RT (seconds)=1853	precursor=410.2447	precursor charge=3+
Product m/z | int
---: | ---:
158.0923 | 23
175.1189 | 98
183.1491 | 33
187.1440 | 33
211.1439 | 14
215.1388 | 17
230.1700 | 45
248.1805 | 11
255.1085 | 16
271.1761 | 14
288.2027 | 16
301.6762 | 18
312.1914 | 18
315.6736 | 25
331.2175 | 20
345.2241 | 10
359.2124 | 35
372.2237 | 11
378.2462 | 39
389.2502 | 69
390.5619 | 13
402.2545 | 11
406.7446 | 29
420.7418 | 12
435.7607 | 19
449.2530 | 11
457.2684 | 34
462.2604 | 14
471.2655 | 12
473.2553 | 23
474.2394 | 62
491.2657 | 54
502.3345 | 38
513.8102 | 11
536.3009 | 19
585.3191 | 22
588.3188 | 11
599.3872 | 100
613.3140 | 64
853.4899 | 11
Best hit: [TMT6plex]-EDRPITIR
Conf.: very strong
Protein: Vacuolar protein sorting-associated protein 28 homolog (Vps28, Q9V359); Location: 100-107; Order taken from the database: none
Peak annotations: 158.0923 y1-NH3, 175.1189 y1, 183.1491 int. PI-CO, 187.1440 int. IT-CO, 211.1439 int. PI, 215.1388 int. IT, 230.1700 tag ion, 271.1761 y2-NH3, 288.2027 y2, 312.1914 int. PIT, 315.6736 b3++, 331.2175 a1, 359.2124 b1, 372.2237 y3-NH3, 378.2462 y6++, 389.2502 y3, 420.7418 b5++, 435.7607 y7++, 462.2604 b6-H2O++, 471.2655 b6++, 474.2394 b2, 502.3345 y4, 599.3872 y5, 613.3140 b3-NH3, 853.4899 y7-NH3

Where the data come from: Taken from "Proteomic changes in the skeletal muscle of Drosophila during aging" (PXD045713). Sample origin: Drosophila melanogaster. The digest was prepared with trypsin. Setup: Orbitrap Fusion, HCD.